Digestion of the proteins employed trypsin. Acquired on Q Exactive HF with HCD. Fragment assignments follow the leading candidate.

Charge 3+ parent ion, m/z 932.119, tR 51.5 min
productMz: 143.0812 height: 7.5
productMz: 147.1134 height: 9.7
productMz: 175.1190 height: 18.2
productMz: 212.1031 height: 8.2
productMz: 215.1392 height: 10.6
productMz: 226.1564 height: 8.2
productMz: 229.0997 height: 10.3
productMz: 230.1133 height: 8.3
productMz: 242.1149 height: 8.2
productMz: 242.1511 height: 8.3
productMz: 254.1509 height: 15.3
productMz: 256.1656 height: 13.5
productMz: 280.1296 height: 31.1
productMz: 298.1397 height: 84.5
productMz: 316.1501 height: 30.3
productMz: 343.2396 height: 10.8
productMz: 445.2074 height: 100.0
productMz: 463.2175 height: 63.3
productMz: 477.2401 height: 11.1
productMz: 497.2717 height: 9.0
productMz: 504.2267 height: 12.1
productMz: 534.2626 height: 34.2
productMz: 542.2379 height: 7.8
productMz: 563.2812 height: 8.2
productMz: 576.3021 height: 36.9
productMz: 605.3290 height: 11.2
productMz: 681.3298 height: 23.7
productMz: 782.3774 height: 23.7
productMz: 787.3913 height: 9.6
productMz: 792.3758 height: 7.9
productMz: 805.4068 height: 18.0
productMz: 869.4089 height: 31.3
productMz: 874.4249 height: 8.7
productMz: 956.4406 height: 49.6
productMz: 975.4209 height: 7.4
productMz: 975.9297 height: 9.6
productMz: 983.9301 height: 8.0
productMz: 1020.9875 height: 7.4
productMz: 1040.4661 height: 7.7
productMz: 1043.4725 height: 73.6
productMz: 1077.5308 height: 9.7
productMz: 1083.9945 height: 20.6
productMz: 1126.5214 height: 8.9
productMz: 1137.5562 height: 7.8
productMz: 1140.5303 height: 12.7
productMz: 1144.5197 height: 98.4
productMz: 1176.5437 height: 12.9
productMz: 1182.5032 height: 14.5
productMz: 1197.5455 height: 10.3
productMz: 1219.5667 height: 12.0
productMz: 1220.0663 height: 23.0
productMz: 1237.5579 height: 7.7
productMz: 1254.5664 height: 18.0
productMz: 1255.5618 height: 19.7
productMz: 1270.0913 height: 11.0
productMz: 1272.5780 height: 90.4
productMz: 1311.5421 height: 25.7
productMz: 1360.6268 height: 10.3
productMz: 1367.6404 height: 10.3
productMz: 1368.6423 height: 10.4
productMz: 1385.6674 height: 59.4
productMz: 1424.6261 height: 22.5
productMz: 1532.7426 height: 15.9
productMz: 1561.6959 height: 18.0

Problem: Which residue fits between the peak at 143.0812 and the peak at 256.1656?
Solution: Measured gap 113.0844 versus residue mass 113.0841: a match to leucine or isoleucine (L/I).

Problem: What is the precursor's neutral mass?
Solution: Neutral mass = 3 × (m/z − 1.00728) = 2793.335 Da.

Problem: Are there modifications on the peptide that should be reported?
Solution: Yes, the peptide is modified: carbamidomethylation on C16.

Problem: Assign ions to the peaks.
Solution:
143.0812 → b2
175.1190 → y1
256.1656 → b3
497.2717 → b6-H2O
563.2812 → y4
792.3758 → y6
975.4209 → y15-NH3 2+
975.9297 → y15-NH3 2+ isotope
983.9301 → y15 2+
1040.4661 → y16 2+
1083.9945 → y17 2+
1140.5303 → y18 2+
1182.5032 → y9
1219.5667 → y20 2+
1220.0663 → y20 2+ isotope
1270.0913 → y21 2+
1311.5421 → y10
1424.6261 → y11
1561.6959 → y12

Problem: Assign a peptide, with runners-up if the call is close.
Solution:
* AALTSALSIQNYHLEC[Carbamidomethyl]TETQAWMR - confident, 99%